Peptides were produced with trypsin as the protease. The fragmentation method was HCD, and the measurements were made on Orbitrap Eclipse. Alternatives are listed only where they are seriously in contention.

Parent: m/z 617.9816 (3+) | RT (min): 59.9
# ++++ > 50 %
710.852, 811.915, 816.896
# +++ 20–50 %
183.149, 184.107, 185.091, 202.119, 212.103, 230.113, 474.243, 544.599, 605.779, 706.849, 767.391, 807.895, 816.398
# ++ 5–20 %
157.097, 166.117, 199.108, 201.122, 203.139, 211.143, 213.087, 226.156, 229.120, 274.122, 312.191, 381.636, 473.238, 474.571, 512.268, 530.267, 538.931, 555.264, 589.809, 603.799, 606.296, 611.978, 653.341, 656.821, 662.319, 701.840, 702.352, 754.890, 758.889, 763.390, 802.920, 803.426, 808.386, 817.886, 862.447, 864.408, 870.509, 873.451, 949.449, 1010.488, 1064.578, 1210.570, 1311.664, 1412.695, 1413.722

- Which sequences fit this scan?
  1) QTPLTC(+57.02)SGHTRPVVDLA [99%]

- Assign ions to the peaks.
    203.139 y(2)
  870.509 y(8)
  1064.578 y(10)
  1311.664 y(12)
  1412.695 y(13)
  706.849 y(13)^2
  763.390 y(14)^2
  811.915 y(15)^2
  862.447 y(16)^2
  230.113 b(2)
  754.890 y(14)-NH3^2
  802.920 y(15)-H2O^2
  212.103 b(2)-H2O
  213.087 b(2)-NH3
  758.889 b(14)-H2O^2
  816.398 b(15)-H2O^2
  816.896 b(15)-NH3^2
  873.451 b(16)-NH3^2
  202.119 a(2)
  611.978 prec-H2O^3
  312.191 internal TPL
  803.426 y(15)-H2O^2 13C